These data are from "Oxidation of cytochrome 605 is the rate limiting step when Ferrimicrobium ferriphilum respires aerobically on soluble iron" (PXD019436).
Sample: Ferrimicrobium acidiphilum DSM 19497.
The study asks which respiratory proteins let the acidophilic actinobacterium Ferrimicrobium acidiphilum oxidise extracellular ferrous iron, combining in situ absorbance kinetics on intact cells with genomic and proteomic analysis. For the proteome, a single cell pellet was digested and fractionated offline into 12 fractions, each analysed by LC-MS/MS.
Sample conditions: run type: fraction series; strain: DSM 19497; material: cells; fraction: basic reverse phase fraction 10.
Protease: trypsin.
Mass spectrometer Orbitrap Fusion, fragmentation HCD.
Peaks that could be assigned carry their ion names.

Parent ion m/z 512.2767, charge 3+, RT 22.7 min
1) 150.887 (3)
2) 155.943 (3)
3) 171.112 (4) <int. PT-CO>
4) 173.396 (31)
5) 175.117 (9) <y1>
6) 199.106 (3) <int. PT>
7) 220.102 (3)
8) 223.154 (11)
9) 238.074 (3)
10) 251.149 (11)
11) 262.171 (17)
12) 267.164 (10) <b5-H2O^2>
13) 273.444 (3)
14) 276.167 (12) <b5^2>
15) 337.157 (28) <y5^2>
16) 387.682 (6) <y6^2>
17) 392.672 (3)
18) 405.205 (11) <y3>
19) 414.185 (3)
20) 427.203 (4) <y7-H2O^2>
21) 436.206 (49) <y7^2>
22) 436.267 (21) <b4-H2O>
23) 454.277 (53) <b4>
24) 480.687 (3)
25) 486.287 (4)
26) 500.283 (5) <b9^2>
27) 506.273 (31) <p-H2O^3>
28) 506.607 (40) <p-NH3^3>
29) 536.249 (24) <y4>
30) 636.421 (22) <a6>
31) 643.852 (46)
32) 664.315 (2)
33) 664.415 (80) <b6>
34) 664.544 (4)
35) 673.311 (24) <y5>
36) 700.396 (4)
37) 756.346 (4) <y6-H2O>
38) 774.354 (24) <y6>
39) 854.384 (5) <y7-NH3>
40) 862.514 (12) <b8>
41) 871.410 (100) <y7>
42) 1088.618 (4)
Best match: RIPSPLPTHMTER (confident, 99%)
Chemical formula: C66H111N21O19S | Precursor error: -0.2 ppm | Matched intensity: 79% | Cleavages seen: 8 of 12 | From protein: Serine/threonine phosphatase stp (stp2, A0A0D8FTE3) | Location: 265-277 | Order not shown by the fragments: R1-S4, T11-E12